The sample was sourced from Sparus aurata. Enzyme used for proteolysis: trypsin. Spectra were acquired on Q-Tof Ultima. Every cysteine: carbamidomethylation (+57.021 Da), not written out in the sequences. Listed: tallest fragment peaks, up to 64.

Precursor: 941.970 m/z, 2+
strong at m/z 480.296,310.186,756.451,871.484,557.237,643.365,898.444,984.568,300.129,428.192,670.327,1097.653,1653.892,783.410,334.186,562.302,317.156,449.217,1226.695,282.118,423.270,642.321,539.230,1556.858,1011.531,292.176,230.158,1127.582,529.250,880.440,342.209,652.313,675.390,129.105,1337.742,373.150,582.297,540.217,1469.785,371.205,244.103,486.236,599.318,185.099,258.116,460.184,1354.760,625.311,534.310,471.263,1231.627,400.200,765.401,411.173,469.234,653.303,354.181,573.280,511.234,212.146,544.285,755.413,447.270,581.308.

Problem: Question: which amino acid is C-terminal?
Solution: Lysine (K)

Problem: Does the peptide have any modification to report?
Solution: No, there is none to report.

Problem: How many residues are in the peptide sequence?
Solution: 16 residues long.

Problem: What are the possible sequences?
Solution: TKPSDQELLDLYGLYK [near certain, 99%]

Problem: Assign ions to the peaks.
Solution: 129.11 y1-H2O | 185.10 int PS | 212.15 b2-H2O | 230.16 b2 | 244.10 int DQ | 258.12 int QE | 282.12 int PSD-H2O | 292.18 y2-H2O | 300.13 int PSD | 310.19 y2 | 334.19 int LYG | 342.21 int LLD | 371.21 int QEL | 373.15 int DQE | 423.27 y3 | 428.19 int PSDQ | 447.27 int LYGL | 449.22 int DLYG | 460.18 int SDQE | 471.26 int ELLD | 480.30 y4 | 486.24 int DQEL | 557.24 int PSDQE | 643.37 y5 | 670.33 int PSDQEL | 756.45 y6 | 871.48 y7 | 984.57 y8 | 1097.65 y9 | 1127.58 b10 | 1226.70 y10 | 1337.74 y11-NH3 | 1354.76 y11 | 1469.79 y12 | 1556.86 y13 | 1653.89 y14